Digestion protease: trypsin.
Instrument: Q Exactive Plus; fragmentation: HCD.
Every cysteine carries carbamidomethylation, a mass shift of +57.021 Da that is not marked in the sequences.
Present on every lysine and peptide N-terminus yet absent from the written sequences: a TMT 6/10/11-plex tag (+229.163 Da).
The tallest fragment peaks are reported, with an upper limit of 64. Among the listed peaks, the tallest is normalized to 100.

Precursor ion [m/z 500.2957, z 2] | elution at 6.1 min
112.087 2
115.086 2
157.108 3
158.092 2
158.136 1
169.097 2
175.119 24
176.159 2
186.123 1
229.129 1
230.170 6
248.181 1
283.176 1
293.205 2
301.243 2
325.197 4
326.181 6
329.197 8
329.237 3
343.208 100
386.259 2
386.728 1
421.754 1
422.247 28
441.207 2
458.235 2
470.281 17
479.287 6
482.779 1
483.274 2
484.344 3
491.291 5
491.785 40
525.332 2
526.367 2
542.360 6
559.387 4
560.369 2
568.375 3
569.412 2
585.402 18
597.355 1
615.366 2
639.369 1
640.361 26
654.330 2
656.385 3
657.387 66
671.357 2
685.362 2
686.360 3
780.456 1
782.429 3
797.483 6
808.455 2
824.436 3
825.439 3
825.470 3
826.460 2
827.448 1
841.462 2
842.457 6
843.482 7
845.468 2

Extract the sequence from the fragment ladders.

The precursor's neutral mass is 998.577 Da, given m/z 500.2957 and charge 2+.

The y series goes from the C-terminus, and its starting value is water plus a proton (19.018):
y1 175.119: +156.101 = R
y3 343.208: +168.089 = possibly A + P
y4 458.235: +115.027 = D
y6 671.357: +213.122 = possibly G + R, or N + V
From: last y ion; to: whole peptide (MH+); difference: 328.23 = V with the terminal +229.16

b series, read from the N-terminus, starting from a proton (1.007):
b1 329.237: +328.230 = V with the terminal +229.16
b2 386.259: +57.022 = G
b3 542.360: +156.101 = R
b4 657.387: +115.027 = D
b6 825.470: +168.083 = possibly A + P
Delta (MH+ - H2O - last b): 156.10 = R

Putting the steps together: VGRD<168.083>R. This is not a full sequence.

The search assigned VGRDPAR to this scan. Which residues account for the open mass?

168.083: PA, 168.090 by calculation
Peptide mass: 998.582 Da (calculated).

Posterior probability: 95%
Fragment ions:
175.119	y1
343.208	y3
458.235	y4
671.357	y6
329.237	b1
386.259	b2
542.360	b3
657.387	b4
329.197	b4^2
825.470	b6
157.108	y1-H2O
158.092	y1-NH3
229.129	y2-NH3
325.197	y3-H2O
326.181	y3-NH3
441.207	y4-NH3
654.330	y6-NH3
525.332	b3-NH3
640.361	b4-NH3
808.455	b6-NH3
301.243	a1
797.483	a6
491.291	precursor-H2O^2
491.785	precursor-NH3^2
169.097	internal-PA
112.087	imm R-NH3
230.170	cleaved tag